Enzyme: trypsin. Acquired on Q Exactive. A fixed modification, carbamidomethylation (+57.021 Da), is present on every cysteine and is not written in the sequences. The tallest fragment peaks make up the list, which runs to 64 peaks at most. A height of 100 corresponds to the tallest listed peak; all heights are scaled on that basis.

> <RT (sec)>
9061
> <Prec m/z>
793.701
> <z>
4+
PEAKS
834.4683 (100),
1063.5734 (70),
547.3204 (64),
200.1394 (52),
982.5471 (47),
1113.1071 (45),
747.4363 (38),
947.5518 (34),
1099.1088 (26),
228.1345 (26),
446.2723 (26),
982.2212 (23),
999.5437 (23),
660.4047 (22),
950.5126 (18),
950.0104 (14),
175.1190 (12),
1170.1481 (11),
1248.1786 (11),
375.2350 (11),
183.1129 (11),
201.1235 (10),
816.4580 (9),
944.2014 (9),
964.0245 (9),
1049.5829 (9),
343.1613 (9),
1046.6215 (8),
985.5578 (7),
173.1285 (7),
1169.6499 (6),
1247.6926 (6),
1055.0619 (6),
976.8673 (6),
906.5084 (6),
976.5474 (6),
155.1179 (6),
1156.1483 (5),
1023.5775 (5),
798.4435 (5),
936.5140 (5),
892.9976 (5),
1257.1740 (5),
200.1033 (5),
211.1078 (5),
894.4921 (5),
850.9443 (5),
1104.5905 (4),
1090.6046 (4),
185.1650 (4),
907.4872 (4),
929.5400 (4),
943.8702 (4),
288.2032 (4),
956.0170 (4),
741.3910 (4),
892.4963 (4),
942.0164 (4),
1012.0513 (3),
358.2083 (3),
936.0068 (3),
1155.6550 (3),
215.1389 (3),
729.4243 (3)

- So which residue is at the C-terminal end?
  Arginine (R)

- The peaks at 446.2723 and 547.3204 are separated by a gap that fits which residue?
  Delta = 101.0481; match: threonine (T) (residue mass 101.0477).

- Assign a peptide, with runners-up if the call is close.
  NLDIERPTYTNLNRLIAQVISSLTASLR
Estimated probability: 0.99
Competing matches: -

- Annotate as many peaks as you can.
  int. IS-CO: 173.1285
y1: 175.1190
int. IS-H2O: 183.1129
int. AQ: 200.1033
a2: 200.1394
int. IS: 201.1235
b2-NH3: 211.1078
int. LT: 215.1389
b2: 228.1345
y2: 288.2032
b3: 343.1613
y3-NH3: 358.2083
y3: 375.2350
y4: 446.2723
y5: 547.3204
y6: 660.4047
y7-H2O: 729.4243
b6: 741.3910
y7: 747.4363
y8-H2O: 816.4580
y8: 834.4683
b14^2+: 850.9443
b15^2+: 907.4872
y9-H2O: 929.5400
y25^3+: 943.8702
y25^3+ iso1: 944.2014
y9: 947.5518
b16^2+: 964.0245
y26^3+: 982.2212
y26^3+ iso1: 982.5471
b17^2+: 999.5437
y10: 1046.6215
b18-NH3^2+: 1055.0619
b18^2+: 1063.5734
b19-NH3^2+: 1104.5905
b19^2+: 1113.1071
b20^2+: 1169.6499
b20^2+ iso1: 1170.1481
b22-NH3^2+: 1248.1786

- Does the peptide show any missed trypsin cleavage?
  Cleavage did not occur after R14; the total is 1.

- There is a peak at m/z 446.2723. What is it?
  The m/z 446.2723 peak is y4, meaning the last 4 residues (ASLR), charge 1+.

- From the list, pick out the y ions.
  y1, y2, y3, y4, y5, y6, y7, y8, y9, y10, y25 and y26.